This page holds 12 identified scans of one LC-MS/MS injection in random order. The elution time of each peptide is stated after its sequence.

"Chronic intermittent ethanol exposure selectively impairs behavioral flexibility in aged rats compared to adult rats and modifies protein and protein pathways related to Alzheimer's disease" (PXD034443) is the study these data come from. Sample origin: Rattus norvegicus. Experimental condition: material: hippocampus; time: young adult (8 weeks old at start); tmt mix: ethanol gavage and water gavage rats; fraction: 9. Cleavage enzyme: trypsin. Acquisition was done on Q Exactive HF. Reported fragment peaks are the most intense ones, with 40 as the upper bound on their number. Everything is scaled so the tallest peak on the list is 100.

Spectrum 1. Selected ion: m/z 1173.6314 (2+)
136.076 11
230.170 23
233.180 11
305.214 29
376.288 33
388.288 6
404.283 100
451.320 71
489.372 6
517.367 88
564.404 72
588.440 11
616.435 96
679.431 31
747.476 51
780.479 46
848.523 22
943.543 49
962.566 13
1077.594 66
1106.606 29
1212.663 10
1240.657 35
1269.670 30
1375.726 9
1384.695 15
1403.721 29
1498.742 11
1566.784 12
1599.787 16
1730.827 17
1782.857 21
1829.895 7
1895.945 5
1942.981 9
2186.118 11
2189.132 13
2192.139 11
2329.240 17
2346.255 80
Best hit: [TMTpro]-VLVMTNDYYYTDIK[TMTpro] (prob. 99%)
Identified fragments:
ion	m/z
y1	451.320
y2	564.404
y3	679.431
y4	780.479
y5	943.543
y6	1106.606
y7	1269.670
y8	1384.695
y9	1498.742
y10	1599.787
y11	1730.827
y12	1829.895
y13	1942.981
b1	404.283
b2	517.367
b3	616.435
b4	747.476
b5	848.523
b6	962.566
b7	1077.594
b8	1240.657
b9	1403.721
b10	1566.784
b12	1782.857
b13	1895.945
a1	376.288
a2	489.372
a3	588.440
a8	1212.663
a9	1375.726
precursor	2346.255
imm. Y	136.076
intact tag	305.214
RT (min): 95.7

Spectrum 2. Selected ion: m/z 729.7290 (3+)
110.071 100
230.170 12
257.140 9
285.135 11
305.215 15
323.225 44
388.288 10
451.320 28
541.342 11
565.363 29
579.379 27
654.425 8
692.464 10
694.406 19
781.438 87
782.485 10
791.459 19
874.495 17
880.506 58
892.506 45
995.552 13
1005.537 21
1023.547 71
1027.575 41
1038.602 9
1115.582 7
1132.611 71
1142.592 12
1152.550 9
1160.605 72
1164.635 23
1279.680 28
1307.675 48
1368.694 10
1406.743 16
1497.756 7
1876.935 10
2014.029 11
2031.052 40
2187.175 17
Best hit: [TMTpro]-TLSNATMHFVSENK[TMTpro] (prob. 99%)
Identified fragments:
ion	m/z
y1	451.320
y2	565.363
y3	694.406
y4	781.438
y5	880.506
y6	1027.575
y7	1164.635
b5	791.459
b6	892.506
b7	1023.547
b8	1160.605
b9	1307.675
b10	1406.743
b6-H2O	874.495
b7-H2O	1005.537
b8-H2O	1142.592
a7	995.552
a8	1132.611
a9	1279.680
precursor	2187.175
int HF-CO	257.140
int HF	285.135
imm. H	110.071
intact tag	305.215
RT (min): 48.3

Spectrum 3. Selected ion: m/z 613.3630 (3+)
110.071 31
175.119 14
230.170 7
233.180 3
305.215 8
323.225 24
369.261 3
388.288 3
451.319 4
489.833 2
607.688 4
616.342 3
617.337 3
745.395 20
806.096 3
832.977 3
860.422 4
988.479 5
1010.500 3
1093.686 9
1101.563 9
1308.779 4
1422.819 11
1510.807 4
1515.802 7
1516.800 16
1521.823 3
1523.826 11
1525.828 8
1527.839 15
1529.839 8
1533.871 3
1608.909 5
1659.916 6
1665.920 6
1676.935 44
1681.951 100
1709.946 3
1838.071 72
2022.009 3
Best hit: [TMTpro]-K[TMTpro]LQDQSNIQR (prob. 99%)
Identified fragments:
ion	m/z
y1	175.119
y5	617.337
y6	745.395
y7	860.422
y8	988.479
y9	1101.563
b1²⁺	369.261
b3²⁺	489.833
b4	1093.686
b6	1308.779
b7	1422.819
precursor-NH3³⁺	607.688
precursor	1838.071
intact tag	305.215
RT (min): 35.6

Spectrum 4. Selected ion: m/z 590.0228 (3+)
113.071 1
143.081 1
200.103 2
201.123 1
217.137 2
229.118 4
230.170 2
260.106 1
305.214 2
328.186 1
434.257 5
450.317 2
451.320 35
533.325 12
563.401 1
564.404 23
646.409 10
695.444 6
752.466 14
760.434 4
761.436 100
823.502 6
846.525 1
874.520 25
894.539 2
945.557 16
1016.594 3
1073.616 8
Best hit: [TMTpro]-EVLDIAAGMIK[TMTpro] (prob. 99%)
Identified fragments:
ion	m/z
y1	451.320
y2	564.404
y3	695.444
y4	752.466
y5	823.502
y6	894.539
b1	434.257
b2	533.325
b3	646.409
b4	761.436
b5	874.520
b6	945.557
b7	1016.594
b8	1073.616
a5	846.525
int AA	143.081
int AAG	200.103
int LD-CO	201.123
int LD	229.118
int AGM	260.106
int VLD	328.186
intact tag	305.214
RT (min): 99.9

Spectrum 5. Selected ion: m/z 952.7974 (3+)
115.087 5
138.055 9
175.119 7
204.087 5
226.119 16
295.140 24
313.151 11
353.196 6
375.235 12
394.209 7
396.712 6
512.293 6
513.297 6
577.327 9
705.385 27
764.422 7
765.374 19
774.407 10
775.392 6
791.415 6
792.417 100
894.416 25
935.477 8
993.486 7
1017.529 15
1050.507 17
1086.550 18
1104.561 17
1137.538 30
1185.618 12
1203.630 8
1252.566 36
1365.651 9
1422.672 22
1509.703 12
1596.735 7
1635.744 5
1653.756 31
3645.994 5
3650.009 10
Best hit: [TMTpro]-SANQSPQSVGSSGIDSGVESTSDSLR (prob. 99%)
Identified fragments:
ion	m/z
y1	175.119
y3	375.235
y7	765.374
y8	894.416
y9	993.486
y10	1050.507
y11	1137.538
y12	1252.566
y13	1365.651
y14	1422.672
y15	1509.703
y16	1596.735
y17	1653.756
b3	577.327
b4	705.385
b5	792.417
b7	1017.529
b8	1104.561
b9	1203.630
y17-H2O	1635.744
b5-H2O	774.407
b5-NH3	775.392
b8-H2O	1086.550
b9-H2O	1185.618
a5	764.422
int PQ	226.119
int QSP-H2O	295.140
int QSP	313.151
RT (min): 59.4

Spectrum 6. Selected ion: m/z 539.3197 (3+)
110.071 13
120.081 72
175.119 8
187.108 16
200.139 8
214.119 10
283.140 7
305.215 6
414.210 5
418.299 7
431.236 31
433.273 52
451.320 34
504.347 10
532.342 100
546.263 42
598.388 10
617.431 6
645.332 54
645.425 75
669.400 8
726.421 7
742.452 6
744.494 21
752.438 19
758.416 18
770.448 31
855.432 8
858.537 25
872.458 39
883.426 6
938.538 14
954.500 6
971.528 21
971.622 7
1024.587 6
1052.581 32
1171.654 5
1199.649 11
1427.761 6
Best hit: [TMTpro]-QVIVNLVDQAGR (prob. 99%)
Identified fragments:
ion	m/z
y1	175.119
y4	431.236
y5	546.263
y6	645.332
y7	758.416
y8	872.458
y9	971.528
b1	433.273
b2	532.342
b3	645.425
b4	744.494
b5	858.537
b6	971.622
y4-NH3	414.210
y8-NH3	855.432
y9-NH3	954.500
a2	504.347
a3	617.431
int VN	214.119
intact tag	305.215
RT (min): 85.0

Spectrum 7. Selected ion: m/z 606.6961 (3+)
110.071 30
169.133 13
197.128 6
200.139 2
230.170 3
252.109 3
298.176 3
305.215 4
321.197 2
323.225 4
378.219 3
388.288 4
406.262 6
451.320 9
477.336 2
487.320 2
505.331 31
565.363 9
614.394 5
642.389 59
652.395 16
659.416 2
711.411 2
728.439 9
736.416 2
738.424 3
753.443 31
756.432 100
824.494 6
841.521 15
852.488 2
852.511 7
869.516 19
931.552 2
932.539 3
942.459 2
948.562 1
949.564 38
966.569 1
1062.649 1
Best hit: [TMTpro]-TVHNIPVTSNK[TMTpro] (prob. 99%)
Identified fragments:
ion	m/z
y1	451.320
y2	565.363
y3	652.395
y4	753.443
y5	852.511
y6	949.564
y7	1062.649
b1	406.262
b2	505.331
b3	642.389
b4	756.432
b5	869.516
b6	966.569
y4-NH3	736.416
y6-H2O	931.552
y6-NH3	932.539
b2-H2O	487.320
b4-H2O	738.424
b5-NH3	852.488
b6-H2O	948.562
a2	477.336
a3	614.394
a4	728.439
a5	841.521
int PV-CO	169.133
int PV	197.128
int HN	252.109
int PVT	298.176
imm. H	110.071
intact tag	305.215
RT (min): 44.1

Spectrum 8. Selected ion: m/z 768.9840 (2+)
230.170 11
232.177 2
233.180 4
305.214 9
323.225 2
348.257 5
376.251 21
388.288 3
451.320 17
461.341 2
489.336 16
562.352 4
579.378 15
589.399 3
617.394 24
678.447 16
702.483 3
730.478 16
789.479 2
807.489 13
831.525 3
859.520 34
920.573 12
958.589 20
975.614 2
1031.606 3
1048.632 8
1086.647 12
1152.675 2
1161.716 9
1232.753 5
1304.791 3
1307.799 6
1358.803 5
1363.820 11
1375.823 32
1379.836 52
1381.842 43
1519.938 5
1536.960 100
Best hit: [TMTpro]-ALQLEVQK[TMTpro] (prob. 99%)
Identified fragments:
ion	m/z
y1	451.320
y2	579.378
y3	678.447
y4	807.489
y5	920.573
y6	1048.632
y7	1161.716
b1	376.251
b2	489.336
b3	617.394
b4	730.478
b5	859.520
b6	958.589
b7	1086.647
y2-NH3	562.352
y4-H2O	789.479
y6-NH3	1031.606
a1	348.257
a2	461.341
a3	589.399
a4	702.483
a5	831.525
precursor	1536.960
intact tag	305.214
RT (min): 73.2

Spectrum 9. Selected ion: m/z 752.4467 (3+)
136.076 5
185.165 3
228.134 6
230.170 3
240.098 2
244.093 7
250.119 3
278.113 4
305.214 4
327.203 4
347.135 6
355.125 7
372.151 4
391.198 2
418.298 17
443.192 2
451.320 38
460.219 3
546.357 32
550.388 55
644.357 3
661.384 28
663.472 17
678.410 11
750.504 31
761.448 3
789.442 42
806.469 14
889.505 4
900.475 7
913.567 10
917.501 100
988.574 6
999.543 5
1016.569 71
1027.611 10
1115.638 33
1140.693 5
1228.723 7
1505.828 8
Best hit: [TMTpro]-LQDQQVVINYSIVK[TMTpro] (prob. 99%)
Identified fragments:
ion	m/z
y1	451.320
y2	550.388
y3	663.472
y4	750.504
y5	913.567
y6	1027.611
y7	1140.693
b1	418.298
b2	546.357
b3	661.384
b4	789.442
b5	917.501
b6	1016.569
b7	1115.638
b8	1228.723
b10	1505.828
b3-NH3	644.357
b5-NH3	900.475
b6-NH3	999.543
a4	761.448
a5	889.505
a6	988.574
int QV	228.134
int QD	244.093
int NY-CO	250.119
int NY	278.113
int QVV	327.203
int QDQ	372.151
int INY	391.198
imm. Y	136.076
intact tag	305.214
RT (min): 90.2

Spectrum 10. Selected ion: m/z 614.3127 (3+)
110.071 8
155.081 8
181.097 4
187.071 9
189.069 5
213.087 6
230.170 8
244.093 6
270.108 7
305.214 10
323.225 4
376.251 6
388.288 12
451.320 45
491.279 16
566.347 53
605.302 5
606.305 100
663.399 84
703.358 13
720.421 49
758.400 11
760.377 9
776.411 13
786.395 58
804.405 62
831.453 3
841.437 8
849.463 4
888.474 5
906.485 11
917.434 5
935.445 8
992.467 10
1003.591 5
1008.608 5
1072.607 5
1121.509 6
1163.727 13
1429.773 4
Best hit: [TMTpro]-ADDPTMGEGPDK[TMTpro] (prob. 99%)
Identified fragments:
ion	m/z
y1	451.320
y2	566.347
y3	663.399
y4	720.421
y5	849.463
y6	906.485
b1	376.251
b2	491.279
b3	606.305
b4	703.358
b5	804.405
b6	935.445
b7	992.467
b8	1121.509
y5-H2O	831.453
y6-H2O	888.474
b5-H2O	786.395
b6-H2O	917.434
a5	776.411
int GP	155.081
int GE	187.071
int MG	189.069
int DP	213.087
int GEG	244.093
int GPD	270.108
intact tag	305.214
RT (min): 50.6

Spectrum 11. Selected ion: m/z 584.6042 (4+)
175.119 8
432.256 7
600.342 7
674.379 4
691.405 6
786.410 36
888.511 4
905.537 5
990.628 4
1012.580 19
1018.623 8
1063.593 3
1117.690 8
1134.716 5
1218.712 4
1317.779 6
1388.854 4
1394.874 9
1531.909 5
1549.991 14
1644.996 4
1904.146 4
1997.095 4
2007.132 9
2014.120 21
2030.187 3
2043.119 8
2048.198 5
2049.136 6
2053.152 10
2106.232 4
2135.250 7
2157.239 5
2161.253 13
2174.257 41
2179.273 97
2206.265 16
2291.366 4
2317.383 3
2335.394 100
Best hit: [TMTpro]-RTEITIVK[TMTpro]PQESGLR (prob. 99%)
Identified fragments:
ion	m/z
y1	175.119
y4	432.256
y7	786.410
y8	1218.712
y9	1317.779
y11	1531.909
y12	1644.996
b3	691.405
b5	905.537
b6	1018.623
b7	1117.690
b8	1549.991
b11	1904.146
b13	2048.198
b3-NH3	674.379
b5-NH3	888.511
b13-H2O	2030.187
a6	990.628
precursor	2335.394
RT (min): 54.7

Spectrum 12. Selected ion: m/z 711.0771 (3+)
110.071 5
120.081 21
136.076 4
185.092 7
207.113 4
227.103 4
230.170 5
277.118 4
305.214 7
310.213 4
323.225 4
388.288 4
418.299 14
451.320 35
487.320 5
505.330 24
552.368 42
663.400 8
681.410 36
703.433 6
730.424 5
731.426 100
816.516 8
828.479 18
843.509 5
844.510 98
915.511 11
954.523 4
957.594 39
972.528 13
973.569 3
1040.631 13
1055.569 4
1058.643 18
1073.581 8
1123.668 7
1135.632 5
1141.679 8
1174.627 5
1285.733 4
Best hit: [TMTpro]-LSPELLTTGSFETK[TMTpro] (prob. 99%)
Identified fragments:
ion	m/z
y1	451.320
y2	552.368
y3	681.410
y4	828.479
y5	915.511
y6	972.528
y7	1073.581
y8	1174.627
b1	418.299
b2	505.330
b4	731.426
b5	844.510
b6	957.594
b7	1058.643
y3-H2O	663.400
y6-H2O	954.523
y7-H2O	1055.569
b2-H2O	487.320
b7-H2O	1040.631
b8-H2O	1141.679
b10-H2O	1285.733
a4	703.433
a5	816.516
int SP	185.092
int PE	227.103
int FE	277.118
imm. F	120.081
intact tag	305.214
RT (min): 94.2